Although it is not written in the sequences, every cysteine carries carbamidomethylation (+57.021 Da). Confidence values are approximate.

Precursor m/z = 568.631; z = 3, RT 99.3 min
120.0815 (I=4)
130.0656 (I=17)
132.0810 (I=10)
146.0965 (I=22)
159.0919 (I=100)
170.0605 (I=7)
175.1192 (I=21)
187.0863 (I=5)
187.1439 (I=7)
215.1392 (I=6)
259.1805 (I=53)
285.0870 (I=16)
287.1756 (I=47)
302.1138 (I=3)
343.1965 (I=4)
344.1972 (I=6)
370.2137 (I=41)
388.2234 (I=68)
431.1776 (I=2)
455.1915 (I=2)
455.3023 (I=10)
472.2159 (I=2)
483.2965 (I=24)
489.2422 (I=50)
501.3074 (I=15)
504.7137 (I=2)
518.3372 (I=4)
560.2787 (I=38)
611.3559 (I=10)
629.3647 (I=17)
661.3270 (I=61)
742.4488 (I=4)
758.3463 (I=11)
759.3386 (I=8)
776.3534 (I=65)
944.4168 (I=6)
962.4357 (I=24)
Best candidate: (+26.02)-IFTLQIWDTAGQER
P(correct): 0.45
Also possible: (+26.02)-LFTLQIWDTAGQER, 0.45
These differ only by I and L, which have the same mass.
Observed mass: 1702.871 Da
What each peak is (best match):
immonium F	120.0815
immonium W	159.0919
y1	175.1192
int. TL-CO	187.1439
int. TL	215.1392
a2	259.1805
b2	287.1756
int. WD	302.1138
int. TLQ	343.1965
b3-H2O	370.2137
b3	388.2234
y4-NH3	472.2159
b4-H2O	483.2965
y4	489.2422
b4	501.3074
y5	560.2787
b5-H2O	611.3559
b5	629.3647
y6	661.3270
b6	742.4488
y7-H2O	758.3463
y7	776.3534
y8-H2O	944.4168
y8	962.4357

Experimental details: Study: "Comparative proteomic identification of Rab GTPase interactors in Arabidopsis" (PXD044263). The sample was taken from Arabidopsis thaliana. Recorded for this sample: strain: Col-0; material: roots; treatment: naphthyl acetic acid; dose: 5 µM; time: 3 days after treatment (17 days growth); medium: 0.3x Murashige and Skoog, 1% sucrose, liquid; extract: anti-GFP co-immunoprecipitation of crosslinked microsomes. Protein cleavage by trypsin. Recorded on Q Exactive.